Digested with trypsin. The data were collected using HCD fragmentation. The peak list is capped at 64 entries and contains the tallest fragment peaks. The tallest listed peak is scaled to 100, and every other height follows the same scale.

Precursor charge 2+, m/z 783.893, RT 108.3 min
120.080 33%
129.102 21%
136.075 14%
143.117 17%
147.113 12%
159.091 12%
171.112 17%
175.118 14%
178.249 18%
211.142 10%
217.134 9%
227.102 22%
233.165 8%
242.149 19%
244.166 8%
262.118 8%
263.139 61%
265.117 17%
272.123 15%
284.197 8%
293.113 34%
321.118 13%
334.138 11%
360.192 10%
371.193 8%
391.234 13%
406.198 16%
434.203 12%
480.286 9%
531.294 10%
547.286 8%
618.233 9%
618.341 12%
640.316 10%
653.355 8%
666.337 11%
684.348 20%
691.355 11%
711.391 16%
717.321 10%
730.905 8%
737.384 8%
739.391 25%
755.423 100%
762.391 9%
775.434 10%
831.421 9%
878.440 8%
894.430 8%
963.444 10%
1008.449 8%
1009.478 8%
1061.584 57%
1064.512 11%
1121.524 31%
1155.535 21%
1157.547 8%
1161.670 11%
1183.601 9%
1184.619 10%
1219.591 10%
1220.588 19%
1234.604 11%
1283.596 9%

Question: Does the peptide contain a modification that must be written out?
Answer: No.

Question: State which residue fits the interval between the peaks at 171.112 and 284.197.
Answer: The interval measures 113.085 and matches leucine or isoleucine (L/I), residue mass 113.084.

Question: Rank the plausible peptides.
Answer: GILQFDMWNAKPF
Assignment confidence: 0.99
Close rivals: nothing close

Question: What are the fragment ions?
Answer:
y2 +PF	263.14
y3 +K	391.23
y6 +WNA	762.39
y8 +DM	1008.45
y9 +F	1155.54
y10 +Q	1283.60
b2 +GI	171.11
b3 +L	284.20
a2	143.12
F immonium	120.08
W immonium	159.09

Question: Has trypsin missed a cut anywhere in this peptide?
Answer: Missed sites: 0.

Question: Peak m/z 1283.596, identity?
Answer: For m/z 1283.596, the assignment is y10: the last 10 residues (QFDMWNAKPF), charge 1+.

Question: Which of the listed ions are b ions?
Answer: b2 and b3.